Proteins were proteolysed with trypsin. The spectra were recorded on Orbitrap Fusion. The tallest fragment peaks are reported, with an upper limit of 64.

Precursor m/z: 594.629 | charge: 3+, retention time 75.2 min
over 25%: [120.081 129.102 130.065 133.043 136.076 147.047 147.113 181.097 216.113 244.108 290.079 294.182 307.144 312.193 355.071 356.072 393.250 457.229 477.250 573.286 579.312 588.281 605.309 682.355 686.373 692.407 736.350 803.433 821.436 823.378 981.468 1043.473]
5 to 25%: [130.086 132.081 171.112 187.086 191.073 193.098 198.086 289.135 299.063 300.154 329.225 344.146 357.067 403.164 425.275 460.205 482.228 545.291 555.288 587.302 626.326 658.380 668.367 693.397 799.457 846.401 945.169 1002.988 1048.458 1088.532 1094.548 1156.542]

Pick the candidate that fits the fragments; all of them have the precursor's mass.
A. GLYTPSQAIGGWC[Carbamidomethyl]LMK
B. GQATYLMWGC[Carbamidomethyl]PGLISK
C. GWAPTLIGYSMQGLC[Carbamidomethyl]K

Best fit: C

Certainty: 0.99
Annotated peaks: y1-H2O 129.102; y1-NH3 130.086; imm C(cam) 133.043; imm Y 136.076; y1 147.113; a2 216.113; b2 244.108; y2-H2O 289.135; y2 307.144; int(PTL) 312.193; int(PTLI) 425.275; y4 477.250; y5-NH3 588.281; y5 605.309; b6 626.326; y6 736.350; y7 823.378; y9 1043.473; y10 1156.542
Another precursor seems to contribute: TKDDIIIC[Carbamidomethyl]EIGEVFK (3+), giving y2 294.182; y3 393.250; b4 460.205; b5 573.286; y5 579.312; b6 686.373; b7 799.457; y7 821.436; y8 981.468; b9 1088.532; y9 1094.548